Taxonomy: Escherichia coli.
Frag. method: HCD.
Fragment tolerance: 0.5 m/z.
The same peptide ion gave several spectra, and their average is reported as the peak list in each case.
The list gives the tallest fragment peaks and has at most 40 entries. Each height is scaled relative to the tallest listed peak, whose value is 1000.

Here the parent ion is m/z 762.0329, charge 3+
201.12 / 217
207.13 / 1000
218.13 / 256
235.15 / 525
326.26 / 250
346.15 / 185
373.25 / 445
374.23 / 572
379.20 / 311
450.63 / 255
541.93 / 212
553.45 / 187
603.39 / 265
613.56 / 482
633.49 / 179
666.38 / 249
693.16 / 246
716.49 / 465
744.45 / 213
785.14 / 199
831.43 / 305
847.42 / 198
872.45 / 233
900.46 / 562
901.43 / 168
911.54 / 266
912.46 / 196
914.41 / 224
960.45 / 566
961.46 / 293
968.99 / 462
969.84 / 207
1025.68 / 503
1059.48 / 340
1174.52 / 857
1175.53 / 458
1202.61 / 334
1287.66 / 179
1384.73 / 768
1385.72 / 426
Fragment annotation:
* 207.13 = a2
* 218.13 = b2-NH3
* 235.15 = b2
* 374.23 = y3
* 450.63 = b8++
* 603.39 = y5
* 613.56 = b11++
* 693.16 = y12++
* 716.49 = y6
* 785.14 = b14++
* 831.43 = y7
* 847.42 = y15++
* 872.45 = a8
* 900.46 = b8
* 901.43 = b8 isotope
* 911.54 = y16++
* 960.45 = y8
* 961.46 = y8 isotope
* 968.99 = y17++
* 1025.68 = y18++
* 1059.48 = y9
* 1174.52 = y10
* 1175.53 = y10 isotope
* 1287.66 = y11
* 1384.73 = y12
* 1385.72 = y12 isotope
Possible identities:
1. SFLDKDGHPIDVEDINDQAR: confident, 99%
Chemical formula: C97H150N28O36
Explained intensity: 76%
Residues the ladder does not order: S1-F2, D6-H8, N16-D17, Q18-R20